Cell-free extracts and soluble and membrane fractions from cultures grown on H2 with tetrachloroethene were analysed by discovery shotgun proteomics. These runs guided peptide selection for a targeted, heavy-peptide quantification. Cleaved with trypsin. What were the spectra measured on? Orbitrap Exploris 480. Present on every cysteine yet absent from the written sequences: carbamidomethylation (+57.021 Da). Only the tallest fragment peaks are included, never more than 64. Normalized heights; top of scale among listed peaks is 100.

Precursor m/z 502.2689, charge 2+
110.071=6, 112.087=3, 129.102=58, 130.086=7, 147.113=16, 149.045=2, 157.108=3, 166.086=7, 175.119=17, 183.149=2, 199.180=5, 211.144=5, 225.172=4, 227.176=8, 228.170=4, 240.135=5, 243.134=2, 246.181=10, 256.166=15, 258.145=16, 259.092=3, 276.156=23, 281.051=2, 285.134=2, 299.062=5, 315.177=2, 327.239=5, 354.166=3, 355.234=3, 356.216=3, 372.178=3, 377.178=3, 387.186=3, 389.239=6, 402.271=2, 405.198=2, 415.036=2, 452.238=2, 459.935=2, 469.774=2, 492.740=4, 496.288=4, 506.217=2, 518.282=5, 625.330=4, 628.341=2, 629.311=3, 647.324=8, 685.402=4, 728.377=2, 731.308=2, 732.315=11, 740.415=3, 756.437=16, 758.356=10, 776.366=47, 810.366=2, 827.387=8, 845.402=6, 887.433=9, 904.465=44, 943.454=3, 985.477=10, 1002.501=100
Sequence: VKEELEEK
ID confidence: almost certain
Mods: none; Chemical formula: C43H74N10O17; Calculated monoisotopic mass: 1002.5233 Da; Intensity explained: 46%
Fragment assignments: 129.10 y1-H2O | 130.09 y1-NH3 | 147.11 y1 | 211.14 b2-NH3 | 228.17 b2 | 258.15 y2-H2O | 276.16 y2 | 354.17 int(EEL-H2O) | 372.18 int(EEL) | 387.19 y3-H2O | 405.20 y3 | 518.28 y4 | 629.31 y5-H2O | 647.32 y5 | 728.38 b6 | 758.36 y6-H2O | 776.37 y6 | 887.43 y7-NH3 | 904.47 y7
Probably co-isolated: RLPEESDR, 2+, precursor 501.25. Ions: 175.12 y1 | 377.18 y3 | 496.29 b4 | 506.22 y4 | 625.33 b5 | 732.32 y6 | 827.39 b7 | 845.40 y7